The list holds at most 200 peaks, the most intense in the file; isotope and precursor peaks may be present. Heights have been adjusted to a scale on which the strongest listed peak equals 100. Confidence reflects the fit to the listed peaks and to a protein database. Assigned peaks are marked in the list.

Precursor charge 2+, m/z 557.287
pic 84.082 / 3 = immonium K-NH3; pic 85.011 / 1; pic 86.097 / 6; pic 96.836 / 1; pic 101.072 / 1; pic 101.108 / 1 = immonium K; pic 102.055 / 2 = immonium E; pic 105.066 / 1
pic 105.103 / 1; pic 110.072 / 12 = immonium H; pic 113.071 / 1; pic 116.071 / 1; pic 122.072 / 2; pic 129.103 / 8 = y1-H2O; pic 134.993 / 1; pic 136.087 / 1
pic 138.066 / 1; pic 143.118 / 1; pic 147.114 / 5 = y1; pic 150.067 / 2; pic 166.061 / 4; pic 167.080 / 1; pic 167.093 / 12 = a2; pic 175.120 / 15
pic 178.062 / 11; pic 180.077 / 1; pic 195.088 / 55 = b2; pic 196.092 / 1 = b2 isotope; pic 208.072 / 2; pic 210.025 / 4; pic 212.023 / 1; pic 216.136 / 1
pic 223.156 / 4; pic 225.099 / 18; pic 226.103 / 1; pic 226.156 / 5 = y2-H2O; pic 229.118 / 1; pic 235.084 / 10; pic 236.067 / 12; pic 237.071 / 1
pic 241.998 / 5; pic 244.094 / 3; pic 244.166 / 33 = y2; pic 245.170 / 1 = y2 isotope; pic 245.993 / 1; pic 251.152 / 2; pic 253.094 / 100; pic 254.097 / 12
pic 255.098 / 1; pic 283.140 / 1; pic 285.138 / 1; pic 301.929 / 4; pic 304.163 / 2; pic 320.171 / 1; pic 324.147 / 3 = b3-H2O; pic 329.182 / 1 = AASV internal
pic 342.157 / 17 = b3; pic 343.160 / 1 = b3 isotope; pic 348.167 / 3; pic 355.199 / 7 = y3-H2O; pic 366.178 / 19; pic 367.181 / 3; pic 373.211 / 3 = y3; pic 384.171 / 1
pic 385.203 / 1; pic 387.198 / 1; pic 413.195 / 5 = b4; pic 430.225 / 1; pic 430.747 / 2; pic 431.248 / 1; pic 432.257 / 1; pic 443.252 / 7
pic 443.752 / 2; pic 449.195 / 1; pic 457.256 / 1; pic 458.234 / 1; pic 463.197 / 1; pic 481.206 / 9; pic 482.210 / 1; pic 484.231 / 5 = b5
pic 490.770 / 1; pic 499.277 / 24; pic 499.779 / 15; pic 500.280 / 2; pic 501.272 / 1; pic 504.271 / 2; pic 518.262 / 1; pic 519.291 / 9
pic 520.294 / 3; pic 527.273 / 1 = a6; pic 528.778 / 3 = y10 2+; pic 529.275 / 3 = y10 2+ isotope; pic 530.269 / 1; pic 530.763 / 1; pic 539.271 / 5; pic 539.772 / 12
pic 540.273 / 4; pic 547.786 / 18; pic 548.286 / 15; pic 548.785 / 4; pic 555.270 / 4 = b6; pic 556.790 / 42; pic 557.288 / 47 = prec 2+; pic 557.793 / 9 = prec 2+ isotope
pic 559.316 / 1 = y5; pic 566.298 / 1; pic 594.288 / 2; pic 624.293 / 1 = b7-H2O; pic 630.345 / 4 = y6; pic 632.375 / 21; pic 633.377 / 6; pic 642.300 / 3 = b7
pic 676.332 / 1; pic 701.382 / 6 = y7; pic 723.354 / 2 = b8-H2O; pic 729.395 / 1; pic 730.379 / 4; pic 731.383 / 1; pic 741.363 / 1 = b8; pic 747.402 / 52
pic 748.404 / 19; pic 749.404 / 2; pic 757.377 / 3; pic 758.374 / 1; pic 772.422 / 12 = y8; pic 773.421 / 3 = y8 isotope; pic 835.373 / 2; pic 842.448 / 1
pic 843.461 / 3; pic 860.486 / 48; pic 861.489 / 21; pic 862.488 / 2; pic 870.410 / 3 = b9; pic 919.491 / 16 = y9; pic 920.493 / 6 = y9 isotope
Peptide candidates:
- GHFAAASVEPK (0.99)
Calculated mass: 1112.5615 Da
Probable co-eluting peptide: DHIDLSKER (2+), giving y1 175.120, b2 253.094, y2 304.163, b3 366.178, y3 432.257, b4 481.206, y4 519.291, b5 594.288, y5 632.375, y6 747.402, y7 860.486

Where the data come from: The enzyme used for digestion was trypsin. What were the spectra measured on? Q Exactive.